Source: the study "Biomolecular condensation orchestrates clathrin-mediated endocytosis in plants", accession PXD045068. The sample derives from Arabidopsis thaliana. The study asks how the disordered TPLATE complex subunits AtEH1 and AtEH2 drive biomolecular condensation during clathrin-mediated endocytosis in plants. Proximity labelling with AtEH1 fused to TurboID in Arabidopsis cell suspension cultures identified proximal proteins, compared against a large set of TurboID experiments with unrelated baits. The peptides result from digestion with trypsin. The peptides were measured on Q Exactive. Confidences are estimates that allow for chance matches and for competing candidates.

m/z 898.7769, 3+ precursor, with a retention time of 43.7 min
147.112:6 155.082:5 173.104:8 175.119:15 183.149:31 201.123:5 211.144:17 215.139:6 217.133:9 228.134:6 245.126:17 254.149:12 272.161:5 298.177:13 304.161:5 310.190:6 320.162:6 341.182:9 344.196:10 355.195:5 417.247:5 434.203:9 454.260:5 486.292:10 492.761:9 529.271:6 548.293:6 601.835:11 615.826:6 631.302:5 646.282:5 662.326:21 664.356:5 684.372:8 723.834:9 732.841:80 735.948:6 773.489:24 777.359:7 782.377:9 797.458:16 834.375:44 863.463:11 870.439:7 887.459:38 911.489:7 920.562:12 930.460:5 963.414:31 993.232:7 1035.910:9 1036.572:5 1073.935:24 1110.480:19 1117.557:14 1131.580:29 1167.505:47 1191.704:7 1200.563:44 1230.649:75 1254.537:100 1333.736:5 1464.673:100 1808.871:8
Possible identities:
  VGYNPDKIPFVPISGFEGDNMIER	secure, 99%
PTMs: none
Monoisotopic mass: 2693.3159 Da
Precursor error: -2.6 ppm
Bond coverage: 18 of 23
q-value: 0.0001
Order not shown by the fragments: V1-Y3, P5-D6, K7-I8, N20-M21
Peaks accounted for: 175.12 y1; 304.16 y2; 417.25 y3; 662.33 y5; 777.36 y6; 834.38 y7; 963.41 y8; 1110.48 y9; 1167.51 y10; 1254.54 y11; 1464.67 y13; 732.84 y13 2+; 782.38 y14 2+; 320.16 b3; 434.20 b4; 646.28 b6; 887.46 b8; 492.76 b9 2+; 1131.58 b10; 1230.65 b11; 615.83 b11 2+; 664.36 b12 2+; 723.83 y13-H2O 2+; 870.44 b8-NH3; 183.15 IP-CO internal; 201.12 IS internal; 211.14 IP internal; 217.13 PF-CO internal; 245.13 PF internal; 298.18 PIS internal; 341.18 PDK internal; 344.20 PFV internal; 355.20 PISG internal